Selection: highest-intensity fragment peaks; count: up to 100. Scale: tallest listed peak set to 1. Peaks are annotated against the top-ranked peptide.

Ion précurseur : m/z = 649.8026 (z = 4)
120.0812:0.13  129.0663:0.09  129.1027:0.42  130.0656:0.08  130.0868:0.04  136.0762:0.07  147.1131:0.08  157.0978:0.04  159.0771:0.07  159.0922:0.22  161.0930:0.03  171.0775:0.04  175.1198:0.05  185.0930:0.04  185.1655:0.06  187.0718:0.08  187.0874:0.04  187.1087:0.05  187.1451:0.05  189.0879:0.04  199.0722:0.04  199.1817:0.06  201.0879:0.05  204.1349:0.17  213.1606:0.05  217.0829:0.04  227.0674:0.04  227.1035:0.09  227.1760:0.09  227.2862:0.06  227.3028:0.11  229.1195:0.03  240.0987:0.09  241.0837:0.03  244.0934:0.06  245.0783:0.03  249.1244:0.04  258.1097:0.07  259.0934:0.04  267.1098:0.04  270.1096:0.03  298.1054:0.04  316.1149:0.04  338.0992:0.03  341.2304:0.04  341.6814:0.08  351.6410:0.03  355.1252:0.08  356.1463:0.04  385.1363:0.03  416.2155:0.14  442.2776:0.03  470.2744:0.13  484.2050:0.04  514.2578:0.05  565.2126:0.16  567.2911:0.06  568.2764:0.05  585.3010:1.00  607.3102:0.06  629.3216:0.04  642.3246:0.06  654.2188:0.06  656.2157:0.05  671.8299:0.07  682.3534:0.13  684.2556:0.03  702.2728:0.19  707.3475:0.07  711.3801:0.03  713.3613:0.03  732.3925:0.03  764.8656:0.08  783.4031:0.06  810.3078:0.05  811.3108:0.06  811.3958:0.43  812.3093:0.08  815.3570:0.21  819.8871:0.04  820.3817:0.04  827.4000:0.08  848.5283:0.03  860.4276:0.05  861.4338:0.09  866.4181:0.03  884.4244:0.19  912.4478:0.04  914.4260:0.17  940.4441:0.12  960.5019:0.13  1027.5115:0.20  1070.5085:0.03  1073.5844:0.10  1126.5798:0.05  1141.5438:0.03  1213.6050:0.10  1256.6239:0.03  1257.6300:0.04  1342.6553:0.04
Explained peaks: 147.1131: y1; 204.1349: y2; 416.2155: y4; 565.2126: y5; 702.2728: y6; 351.6410: y6 2+; 815.3570: y7; 914.4260: y8; 1027.5115: y9; 514.2578: y9 2+; 1126.5798: y10; 1213.6050: y11; 607.3102: y11 2+; 1342.6553: y12; 671.8299: y12 2+; 707.3475: y13 2+; 764.8656: y14 2+; 341.2304: b3; 470.2744: b4; 585.3010: b5; 682.3534: b6; 341.6814: b6 2+; 811.3958: b7; 940.4441: b8; 129.1027: y1-H2O; 130.0868: y1-NH3; 187.1087: y2-NH3; 684.2556: y6-H2O; 819.8871: y15-H2O 2+; 820.3817: y15-NH3 2+; 567.2911: b5-H2O; 568.2764: b5-NH3; 442.2776: a4; 783.4031: a7; 912.4478: a8; 159.0771: internal DA-CO; 185.1655: internal VL-CO; 187.0718: internal DA; 189.0879: internal ES-CO; 199.0722: internal ES-H2O; 201.0879: internal AE; 213.1606: internal VL; 217.0829: internal ES; 227.0674: internal ED-H2O; 227.1035: internal PE; 240.0987: internal EQ-H2O; 241.0837: internal EE-H2O; 244.0934: internal QD; 245.0783: internal ED; 258.1097: internal EQ; 259.0934: internal EE; 270.1096: internal PDG; 298.1054: internal AED-H2O; 316.1149: internal AED; 356.1463: internal PEE; 484.2050: internal PEEQ
Possible peptides:
  RIAEDPEEQDAESVLVLHC[Methylthio]PDGK (very likely)
Modifications: methylthio (MMTS) blocking on C19
Elemental formula: C108H174N30O40S2
Monoisotopic mass: 2595.1945 Da
Intensity explained: 67%
Observed mass: 2595.181 Da

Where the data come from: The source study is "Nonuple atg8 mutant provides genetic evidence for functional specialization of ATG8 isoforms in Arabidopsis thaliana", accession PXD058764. Sampled organism(s): Arabidopsis thaliana. Recorded for this sample: strain: Col-0; material: seedlings, 7-day-old; extract: streptavidin pull-down of biotinylated proteins, on-bead trypsin digest. The protein sample was treated with trypsin for digestion. How were the spectra acquired? On Orbitrap Exploris 480, using HCD.